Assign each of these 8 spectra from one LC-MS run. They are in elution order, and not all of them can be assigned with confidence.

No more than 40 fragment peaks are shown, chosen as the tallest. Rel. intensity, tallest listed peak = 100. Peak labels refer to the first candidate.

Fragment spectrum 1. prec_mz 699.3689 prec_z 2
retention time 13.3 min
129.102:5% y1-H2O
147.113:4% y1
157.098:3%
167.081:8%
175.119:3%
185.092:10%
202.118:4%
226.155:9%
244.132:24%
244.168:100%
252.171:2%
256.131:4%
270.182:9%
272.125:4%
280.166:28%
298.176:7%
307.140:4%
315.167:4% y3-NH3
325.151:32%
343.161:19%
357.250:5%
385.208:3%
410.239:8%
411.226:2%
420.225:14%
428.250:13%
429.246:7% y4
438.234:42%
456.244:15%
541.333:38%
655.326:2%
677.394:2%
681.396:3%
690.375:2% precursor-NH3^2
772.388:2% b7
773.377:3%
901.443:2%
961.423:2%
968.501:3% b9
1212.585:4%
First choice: KGQESLEPVPGQK with an M+1 precursor - 0.25 or KGQ[+0.9840]ESLEPVPGQK - 0.10 or RRDIMAAPSPQR - 0.05 or other - 0.60
Neutral mass: 1396.723 Da (M+1 peak)

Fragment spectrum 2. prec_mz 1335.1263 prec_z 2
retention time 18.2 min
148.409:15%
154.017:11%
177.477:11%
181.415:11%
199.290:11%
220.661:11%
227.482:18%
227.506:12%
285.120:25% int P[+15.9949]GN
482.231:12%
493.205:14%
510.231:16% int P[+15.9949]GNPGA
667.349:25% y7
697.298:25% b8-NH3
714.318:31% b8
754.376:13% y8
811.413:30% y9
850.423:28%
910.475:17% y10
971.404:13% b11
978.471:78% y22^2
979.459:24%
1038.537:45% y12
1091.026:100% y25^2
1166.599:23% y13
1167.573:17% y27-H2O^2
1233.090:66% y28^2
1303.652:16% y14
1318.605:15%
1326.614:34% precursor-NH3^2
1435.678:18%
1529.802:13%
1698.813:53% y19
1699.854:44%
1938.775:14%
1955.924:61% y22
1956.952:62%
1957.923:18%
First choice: GFP[+15.9949]GNPGAP[+15.9949]GSP[+15.9949]GPAGHQGAVGSP[+15.9949]GPAGPR - 0.30 or other - 0.70
Neutral mass: 2668.238 Da

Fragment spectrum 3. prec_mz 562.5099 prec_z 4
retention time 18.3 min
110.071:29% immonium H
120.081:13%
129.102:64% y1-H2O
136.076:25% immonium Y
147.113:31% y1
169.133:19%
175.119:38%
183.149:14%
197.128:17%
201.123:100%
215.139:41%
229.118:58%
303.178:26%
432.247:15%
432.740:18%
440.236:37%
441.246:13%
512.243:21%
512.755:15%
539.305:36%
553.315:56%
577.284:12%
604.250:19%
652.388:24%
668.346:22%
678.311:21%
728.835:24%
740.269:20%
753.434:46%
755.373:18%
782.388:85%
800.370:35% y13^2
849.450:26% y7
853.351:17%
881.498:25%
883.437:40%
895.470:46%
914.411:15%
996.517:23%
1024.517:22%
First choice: YKPVC[+57.0215]N[-17.0265]QVEC[+57.0215]HPYLNQSK - 0.20 or YKPVC[+57.0215]NQ[-17.0265]VEC[+57.0215]HPYLNQSK - 0.15 or other - 0.65
Same sequence; the site is what is uncertain.
Neutral mass: 2246.010 Da

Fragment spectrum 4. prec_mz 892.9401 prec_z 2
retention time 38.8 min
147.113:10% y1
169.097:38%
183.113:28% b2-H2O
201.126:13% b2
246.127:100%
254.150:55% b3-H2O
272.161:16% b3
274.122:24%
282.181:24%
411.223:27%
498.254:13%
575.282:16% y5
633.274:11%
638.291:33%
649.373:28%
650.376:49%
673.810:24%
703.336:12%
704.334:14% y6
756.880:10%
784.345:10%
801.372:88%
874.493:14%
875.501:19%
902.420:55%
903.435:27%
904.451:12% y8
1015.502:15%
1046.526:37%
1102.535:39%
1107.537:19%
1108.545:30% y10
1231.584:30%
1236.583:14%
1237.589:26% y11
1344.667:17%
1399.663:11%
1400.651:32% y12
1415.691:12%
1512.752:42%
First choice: VTALYEGFTVQ[+0.9840]NEANK - 0.80 or VTALYEGFTVQNEAN[+0.9840]K - 0.10 or VTALYEGFTVQN[+0.9840]EANK - 0.10
Same sequence; the site is what is uncertain.
Taxon: Bos taurus; Neutral mass: 1783.866 Da

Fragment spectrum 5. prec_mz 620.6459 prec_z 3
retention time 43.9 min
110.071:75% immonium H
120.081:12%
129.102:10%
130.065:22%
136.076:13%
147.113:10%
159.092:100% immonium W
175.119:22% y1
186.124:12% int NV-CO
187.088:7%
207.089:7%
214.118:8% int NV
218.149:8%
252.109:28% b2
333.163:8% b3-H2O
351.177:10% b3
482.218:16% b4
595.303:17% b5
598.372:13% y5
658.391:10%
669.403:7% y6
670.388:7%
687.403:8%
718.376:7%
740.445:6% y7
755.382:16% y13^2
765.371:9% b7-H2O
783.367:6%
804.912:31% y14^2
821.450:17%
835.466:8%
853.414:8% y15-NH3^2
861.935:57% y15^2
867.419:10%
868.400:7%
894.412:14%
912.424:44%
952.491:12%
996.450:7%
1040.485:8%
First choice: HNVMISTEWAAPNVLR and a sodium ion in place of a proton (+21.982 Da), position not fixed by the fragments - 0.90
Taxon: Bos taurus; Neutral mass: 1858.916 Da

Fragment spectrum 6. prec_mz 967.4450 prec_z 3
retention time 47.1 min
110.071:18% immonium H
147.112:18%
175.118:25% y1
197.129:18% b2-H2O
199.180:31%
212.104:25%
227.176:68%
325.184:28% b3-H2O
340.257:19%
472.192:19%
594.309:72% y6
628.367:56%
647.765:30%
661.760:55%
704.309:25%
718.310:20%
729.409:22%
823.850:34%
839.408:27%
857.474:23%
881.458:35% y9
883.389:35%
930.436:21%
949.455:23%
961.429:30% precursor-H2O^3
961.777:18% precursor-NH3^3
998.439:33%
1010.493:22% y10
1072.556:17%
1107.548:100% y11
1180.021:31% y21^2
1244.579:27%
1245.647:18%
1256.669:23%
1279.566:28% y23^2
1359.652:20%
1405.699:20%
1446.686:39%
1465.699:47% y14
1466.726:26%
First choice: LTQAQTFDYSEIPNFPESTVPGHAGR + a calcium ion in place of two protons (+37.947 Da) (site open) - 0.40 or other - 0.60
Neutral mass: 2899.313 Da

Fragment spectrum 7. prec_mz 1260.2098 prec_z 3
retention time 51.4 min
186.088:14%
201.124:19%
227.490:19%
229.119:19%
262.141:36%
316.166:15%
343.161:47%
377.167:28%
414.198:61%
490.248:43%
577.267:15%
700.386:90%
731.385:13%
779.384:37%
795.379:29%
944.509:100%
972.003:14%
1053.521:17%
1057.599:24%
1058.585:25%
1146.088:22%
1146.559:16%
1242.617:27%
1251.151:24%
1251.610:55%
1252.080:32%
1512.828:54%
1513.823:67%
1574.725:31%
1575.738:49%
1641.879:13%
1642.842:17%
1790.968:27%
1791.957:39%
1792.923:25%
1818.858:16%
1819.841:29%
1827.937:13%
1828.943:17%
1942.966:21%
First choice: no confident match
Neutral mass: 3777.608 Da

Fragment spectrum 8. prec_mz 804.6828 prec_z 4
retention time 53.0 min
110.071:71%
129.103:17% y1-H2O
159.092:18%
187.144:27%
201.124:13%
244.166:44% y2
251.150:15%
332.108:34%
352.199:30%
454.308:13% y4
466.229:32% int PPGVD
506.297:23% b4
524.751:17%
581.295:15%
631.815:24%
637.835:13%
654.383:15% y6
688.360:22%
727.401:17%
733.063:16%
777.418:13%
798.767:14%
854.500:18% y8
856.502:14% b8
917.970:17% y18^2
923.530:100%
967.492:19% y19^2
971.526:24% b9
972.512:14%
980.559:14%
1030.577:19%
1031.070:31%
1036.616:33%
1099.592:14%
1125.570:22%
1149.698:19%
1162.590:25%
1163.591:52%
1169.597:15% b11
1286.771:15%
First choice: KYTLPPGVDPTLVSSSLSPEGTLTVEAPLPK with a sodium ion in place of a proton (+21.982 Da); the site is not settled - 0.40 or other - 0.60
Neutral mass: 3214.702 Da

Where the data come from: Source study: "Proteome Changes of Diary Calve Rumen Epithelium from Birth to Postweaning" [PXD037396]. The sample was prepared from Bos taurus. Conditions of this sample: strain: Holstein; material: rumen epithelium. Digestion enzyme: trypsin. Spectra were recorded on Q Exactive HF using HCD fragmentation.